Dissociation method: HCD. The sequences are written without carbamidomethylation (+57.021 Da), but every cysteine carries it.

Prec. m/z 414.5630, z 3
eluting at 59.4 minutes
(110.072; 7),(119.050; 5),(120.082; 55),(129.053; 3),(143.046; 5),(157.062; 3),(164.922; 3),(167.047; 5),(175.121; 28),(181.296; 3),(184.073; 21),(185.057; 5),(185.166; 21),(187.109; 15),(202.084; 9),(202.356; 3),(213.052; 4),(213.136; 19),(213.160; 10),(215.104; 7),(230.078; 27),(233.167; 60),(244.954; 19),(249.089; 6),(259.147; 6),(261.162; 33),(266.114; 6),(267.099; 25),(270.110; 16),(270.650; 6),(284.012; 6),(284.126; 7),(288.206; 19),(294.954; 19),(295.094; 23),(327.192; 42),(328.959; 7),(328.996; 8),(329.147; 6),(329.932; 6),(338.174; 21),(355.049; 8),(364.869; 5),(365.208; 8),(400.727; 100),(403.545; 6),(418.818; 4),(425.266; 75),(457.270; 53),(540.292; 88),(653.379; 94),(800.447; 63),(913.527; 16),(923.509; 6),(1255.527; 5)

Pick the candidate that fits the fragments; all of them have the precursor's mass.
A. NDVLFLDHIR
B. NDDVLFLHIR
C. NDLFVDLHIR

Option A, NDVLFLDHIR. Totals of matched b and y ions: 14 for A, 5 for B and 7 for C.

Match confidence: 99%
Ion assignments: 110.072: Imm-H, 120.082: Imm-F, 175.121: y1, 185.166: internal-VL-CO, 187.109: internal-DV-CO, 202.084: a2, 213.052: b2-NH3, 213.136: y3 2+, 213.160: internal-VL, 215.104: internal-DV, 230.078: b2, 233.167: internal-LF-CO, 261.162: internal-LF, 270.650: y4 2+, 288.206: y2, 327.192: y5 2+, 329.147: b3, 400.727: y6 2+, 425.266: y3, 457.270: y7 2+, 540.292: y4, 653.379: y5, 800.447: y6, 913.527: y7